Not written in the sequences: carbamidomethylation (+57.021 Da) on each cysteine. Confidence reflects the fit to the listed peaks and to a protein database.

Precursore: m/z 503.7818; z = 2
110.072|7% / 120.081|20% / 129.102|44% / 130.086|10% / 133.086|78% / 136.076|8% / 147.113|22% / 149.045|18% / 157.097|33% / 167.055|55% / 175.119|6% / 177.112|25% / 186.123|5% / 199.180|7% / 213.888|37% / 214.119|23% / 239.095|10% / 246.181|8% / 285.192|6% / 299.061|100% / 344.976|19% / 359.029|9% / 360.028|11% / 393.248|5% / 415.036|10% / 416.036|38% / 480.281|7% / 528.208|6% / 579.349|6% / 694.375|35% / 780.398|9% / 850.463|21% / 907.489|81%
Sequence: VGGVDVSFVK, 99%
Calculated monoisotopic mass: 1005.5495 Da | Cleavages seen: 9 of 9 | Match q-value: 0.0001 | Protein's organism: Mus musculus
Assigned peaks:
120.081 imm. F
129.102 a2
130.086 y1-17
147.113 y1
157.097 b2
186.123 a3
214.119 b3
246.181 y2
393.248 y3
480.281 y4
579.349 y5
694.375 y6
850.463 y8
907.489 y9

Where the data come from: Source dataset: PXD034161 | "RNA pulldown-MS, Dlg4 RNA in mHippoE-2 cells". Sample: Mus musculus. Recorded for this sample: strain: mHippoE-2; material: hippocampal cell line lysate; extract: RNA pulldown, streptavidin-agarose, biotin elution. Digest: trypsin. Spectra were acquired on Q Exactive HF.